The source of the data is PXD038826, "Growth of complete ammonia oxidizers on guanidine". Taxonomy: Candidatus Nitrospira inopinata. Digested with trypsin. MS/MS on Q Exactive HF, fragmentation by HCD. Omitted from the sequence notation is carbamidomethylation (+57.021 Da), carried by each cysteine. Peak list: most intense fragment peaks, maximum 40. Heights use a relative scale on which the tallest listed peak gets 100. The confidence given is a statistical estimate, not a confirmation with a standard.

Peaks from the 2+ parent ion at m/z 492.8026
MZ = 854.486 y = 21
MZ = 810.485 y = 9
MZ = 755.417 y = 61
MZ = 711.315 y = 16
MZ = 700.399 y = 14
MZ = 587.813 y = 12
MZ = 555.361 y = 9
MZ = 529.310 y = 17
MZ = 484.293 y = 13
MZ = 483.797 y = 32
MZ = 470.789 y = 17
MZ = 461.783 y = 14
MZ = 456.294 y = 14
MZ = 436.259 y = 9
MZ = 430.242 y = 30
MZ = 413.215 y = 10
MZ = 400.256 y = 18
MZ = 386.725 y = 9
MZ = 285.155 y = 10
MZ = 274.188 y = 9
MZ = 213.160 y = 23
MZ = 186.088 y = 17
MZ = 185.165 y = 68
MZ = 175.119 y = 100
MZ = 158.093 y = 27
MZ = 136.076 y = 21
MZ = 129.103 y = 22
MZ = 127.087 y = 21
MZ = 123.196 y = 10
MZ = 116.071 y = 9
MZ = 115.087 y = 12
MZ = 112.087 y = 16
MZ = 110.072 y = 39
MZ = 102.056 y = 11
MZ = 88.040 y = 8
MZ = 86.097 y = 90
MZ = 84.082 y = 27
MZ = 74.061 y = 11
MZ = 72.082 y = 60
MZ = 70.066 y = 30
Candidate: IVSRVPGTR, 98%
Mods: none
Chemical formula: C42H77N15O12
Calculated mass: 983.5876 Da
Bond coverage: 5 of 8
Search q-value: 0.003
From protein: Glucose-6-phosphate 1-dehydrogenase (zwf, A0A0S4KSH0)
Location: 416-424
Interpreted peaks: 175.119 y1; 86.097 L/I immonium; 185.165 a2; 755.417 y7-NH3; 72.082 V immonium; 483.797 p-H2O^2+; 430.242 y4; 70.066 P immonium; 158.093 y1-NH3; 213.160 b2; 854.486 y8-NH3; 529.310 y5; 112.087 R-NH3 immonium; 456.294 b4; 484.293 p-NH3^2+; 74.061 T immonium; 413.215 y4-NH3; 555.361 b5; 810.485 b8; 386.725 y7^2+; 436.259 y8^2+